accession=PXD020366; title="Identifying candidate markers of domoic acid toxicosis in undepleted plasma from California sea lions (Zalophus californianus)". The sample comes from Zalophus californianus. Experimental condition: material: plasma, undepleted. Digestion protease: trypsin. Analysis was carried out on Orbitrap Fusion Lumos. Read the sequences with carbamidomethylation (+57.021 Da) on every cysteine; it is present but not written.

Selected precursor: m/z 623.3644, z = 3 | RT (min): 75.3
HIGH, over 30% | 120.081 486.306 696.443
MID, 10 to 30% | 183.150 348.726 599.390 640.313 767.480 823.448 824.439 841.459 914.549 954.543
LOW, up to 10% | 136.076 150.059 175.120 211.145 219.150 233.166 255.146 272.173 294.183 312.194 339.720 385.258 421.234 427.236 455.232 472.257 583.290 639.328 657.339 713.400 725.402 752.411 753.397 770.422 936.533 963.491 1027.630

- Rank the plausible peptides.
  QPFVQGLALFAPITLPR
Posterior probability: 0.99

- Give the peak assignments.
  * 696.443 = y6
* 120.081 = imm F
* 486.306 = y4
* 841.459 = b8
* 767.480 = y7
* 914.549 = y8
* 348.726 = y6++
* 599.390 = y5
* 954.543 = b9
* 640.313 = b6-NH3
* 183.150 = PI-CO internal
* 824.439 = b8-NH3
* 823.448 = b8-H2O
* 936.533 = b9-H2O
* 753.397 = b7-NH3
* 770.422 = b7
* 657.339 = b6
* 255.146 = y2-NH3
* 272.173 = y2
* 211.145 = PI internal
* 472.257 = b4
* 385.258 = y3
* 455.232 = b4-NH3
* 312.194 = PIT internal
* 583.290 = b5-NH3
* 752.411 = b7-H2O
* 1027.630 = y9
* 175.120 = y1
* 294.183 = PIT-H2O internal
* 339.720 = y6-H2O++
* 639.328 = b6-H2O

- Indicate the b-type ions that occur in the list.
  b4, b6, b7, b8 and b9.

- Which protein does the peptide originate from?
  Angiotensinogen (AGT, A0A6J2D9B9), residues 211 to 227.